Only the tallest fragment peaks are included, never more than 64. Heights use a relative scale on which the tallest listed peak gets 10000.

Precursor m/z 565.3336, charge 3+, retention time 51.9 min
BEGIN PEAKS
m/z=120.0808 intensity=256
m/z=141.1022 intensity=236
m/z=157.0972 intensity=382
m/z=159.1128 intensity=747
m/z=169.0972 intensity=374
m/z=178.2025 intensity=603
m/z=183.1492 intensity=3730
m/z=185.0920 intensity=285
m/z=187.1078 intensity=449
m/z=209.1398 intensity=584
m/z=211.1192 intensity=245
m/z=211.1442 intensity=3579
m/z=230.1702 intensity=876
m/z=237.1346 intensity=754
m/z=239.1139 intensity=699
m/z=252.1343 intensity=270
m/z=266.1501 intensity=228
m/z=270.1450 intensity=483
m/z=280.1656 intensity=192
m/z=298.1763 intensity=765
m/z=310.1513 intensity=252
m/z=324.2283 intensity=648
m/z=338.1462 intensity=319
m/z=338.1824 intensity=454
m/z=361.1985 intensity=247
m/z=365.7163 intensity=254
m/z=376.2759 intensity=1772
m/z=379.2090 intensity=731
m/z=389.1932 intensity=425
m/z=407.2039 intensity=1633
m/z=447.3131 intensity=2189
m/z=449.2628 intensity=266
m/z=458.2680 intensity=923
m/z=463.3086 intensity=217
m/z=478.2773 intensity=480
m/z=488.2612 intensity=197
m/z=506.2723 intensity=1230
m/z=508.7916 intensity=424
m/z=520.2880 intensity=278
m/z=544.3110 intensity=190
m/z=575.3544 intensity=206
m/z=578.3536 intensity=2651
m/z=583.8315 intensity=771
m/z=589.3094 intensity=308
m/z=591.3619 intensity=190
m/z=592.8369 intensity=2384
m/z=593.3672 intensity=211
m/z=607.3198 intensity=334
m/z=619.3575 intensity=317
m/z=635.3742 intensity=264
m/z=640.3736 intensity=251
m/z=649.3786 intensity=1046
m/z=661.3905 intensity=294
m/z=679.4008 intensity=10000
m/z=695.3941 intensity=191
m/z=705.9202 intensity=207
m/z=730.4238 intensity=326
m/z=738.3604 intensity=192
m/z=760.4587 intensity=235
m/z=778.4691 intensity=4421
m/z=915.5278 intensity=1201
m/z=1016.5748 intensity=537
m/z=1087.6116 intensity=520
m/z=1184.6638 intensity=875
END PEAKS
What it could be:
1. VSPLLPATHVTMAK(tmt) - 99%
Modified residues: a TMT 6/10/11-plex tag on K14
Mass error: -0.6 ppm
Explained intensity: 89%
Bond coverage: 12 of 13
From protein: Isoleucine--tRNA ligase, mitochondrial (Iars2, Q8BIJ6)
Location: 373-386
Protein's organism: Mus musculus
Neutral mass: 1692.979 Da
Residues the ladder does not order: V1-S2
Peak assignments:
BEGIN PEAKS
m/z=120.0808 intensity=256 annotation=?
m/z=141.1022 intensity=236 annotation=?
m/z=157.0972 intensity=382 annotation=int. SP-CO
m/z=159.1128 intensity=747 annotation=a2
m/z=169.0972 intensity=374 annotation=b2-H2O
m/z=178.2025 intensity=603 annotation=?
m/z=183.1492 intensity=3730 annotation=int. PL-CO
m/z=185.0920 intensity=285 annotation=int. SP
m/z=187.1078 intensity=449 annotation=b2
m/z=209.1398 intensity=584 annotation=int. HV-CO
m/z=211.1192 intensity=245 annotation=int. TH-CO
m/z=211.1442 intensity=3579 annotation=int. PL
m/z=230.1702 intensity=876 annotation=tag ion
m/z=237.1346 intensity=754 annotation=int. HV
m/z=239.1139 intensity=699 annotation=int. TH
m/z=252.1343 intensity=270 annotation=int. PAT-H2O
m/z=266.1501 intensity=228 annotation=b3-H2O
m/z=270.1450 intensity=483 annotation=int. PAT
m/z=280.1656 intensity=192 annotation=int. SPL-H2O
m/z=298.1763 intensity=765 annotation=int. SPL
m/z=310.1513 intensity=252 annotation=int. ATH
m/z=324.2283 intensity=648 annotation=int. PLL
m/z=338.1462 intensity=319 annotation=?
m/z=338.1824 intensity=454 annotation=int. THV
m/z=361.1985 intensity=247 annotation=?
m/z=365.7163 intensity=254 annotation=?
m/z=376.2759 intensity=1772 annotation=y1
m/z=379.2090 intensity=731 annotation=?
m/z=389.1932 intensity=425 annotation=?
m/z=407.2039 intensity=1633 annotation=int. PATH
m/z=447.3131 intensity=2189 annotation=y2
m/z=449.2628 intensity=266 annotation=y6-H2O++
m/z=458.2680 intensity=923 annotation=y6++
m/z=463.3086 intensity=217 annotation=?
m/z=478.2773 intensity=480 annotation=?
m/z=488.2612 intensity=197 annotation=?
m/z=506.2723 intensity=1230 annotation=int. PATHV
m/z=508.7916 intensity=424 annotation=y7++
m/z=520.2880 intensity=278 annotation=?
m/z=544.3110 intensity=190 annotation=y8++
m/z=575.3544 intensity=206 annotation=?
m/z=578.3536 intensity=2651 annotation=y3
m/z=583.8315 intensity=771 annotation=y9-H2O++
m/z=589.3094 intensity=308 annotation=?
m/z=591.3619 intensity=190 annotation=?
m/z=592.8369 intensity=2384 annotation=y9++
m/z=593.3672 intensity=211 annotation=int. PLLPAT
m/z=607.3198 intensity=334 annotation=int. PATHVT
m/z=619.3575 intensity=317 annotation=?
m/z=635.3742 intensity=264 annotation=?
m/z=640.3736 intensity=251 annotation=y10-H2O++
m/z=649.3786 intensity=1046 annotation=y10++
m/z=661.3905 intensity=294 annotation=y4-H2O
m/z=679.4008 intensity=10000 annotation=y4
m/z=695.3941 intensity=191 annotation=?
m/z=705.9202 intensity=207 annotation=y11++
m/z=730.4238 intensity=326 annotation=?
m/z=738.3604 intensity=192 annotation=?
m/z=760.4587 intensity=235 annotation=y5-H2O
m/z=778.4691 intensity=4421 annotation=y5
m/z=915.5278 intensity=1201 annotation=y6
m/z=1016.5748 intensity=537 annotation=y7
m/z=1087.6116 intensity=520 annotation=y8
m/z=1184.6638 intensity=875 annotation=y9
END PEAKS

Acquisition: The sample is from Mus musculus. The sample: run type: fraction series; material: liver; genotype: Hlcs floxed; time: 24 h fasted; tmt mix: eGFP-injected control and iCre-injected Hlcs liver knockout; fraction: 7. Digestion protease: trypsin. Instrument = Orbitrap Fusion Lumos; fragmentation = HCD.